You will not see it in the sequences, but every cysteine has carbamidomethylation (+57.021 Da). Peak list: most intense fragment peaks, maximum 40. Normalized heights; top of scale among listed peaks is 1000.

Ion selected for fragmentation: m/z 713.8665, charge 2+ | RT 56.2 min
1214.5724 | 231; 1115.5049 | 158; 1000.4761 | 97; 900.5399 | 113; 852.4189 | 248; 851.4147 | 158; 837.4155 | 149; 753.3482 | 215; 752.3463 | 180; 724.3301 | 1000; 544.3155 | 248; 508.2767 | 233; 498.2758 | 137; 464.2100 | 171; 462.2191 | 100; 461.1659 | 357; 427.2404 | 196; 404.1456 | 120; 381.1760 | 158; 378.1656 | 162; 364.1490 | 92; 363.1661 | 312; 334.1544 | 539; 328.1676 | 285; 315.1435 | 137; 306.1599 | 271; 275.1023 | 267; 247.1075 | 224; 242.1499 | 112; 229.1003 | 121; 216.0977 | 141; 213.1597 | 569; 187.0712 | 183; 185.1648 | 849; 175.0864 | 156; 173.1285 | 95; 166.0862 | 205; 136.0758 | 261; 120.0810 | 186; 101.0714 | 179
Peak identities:
464.2100: y4
724.3301: y6
837.4155: y7
1000.4761: y8
1115.5049: y9
1214.5724: y10
213.1597: b2
185.1648: a2
378.1656: int VDY
136.0758: immonium Y
Putative peptide: VIVDYIPYYN(-nh3)GK
Posterior probability: 70%
Observed mass: 1425.718 Da

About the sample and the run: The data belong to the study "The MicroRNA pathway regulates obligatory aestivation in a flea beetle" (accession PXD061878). The sample was sourced from Psylliodes chrysocephalus. Sample details: material: whole body, adult females (pool of 4). The digesting enzyme was trypsin. Acquisition details: instrument Q Exactive, fragmentation HCD.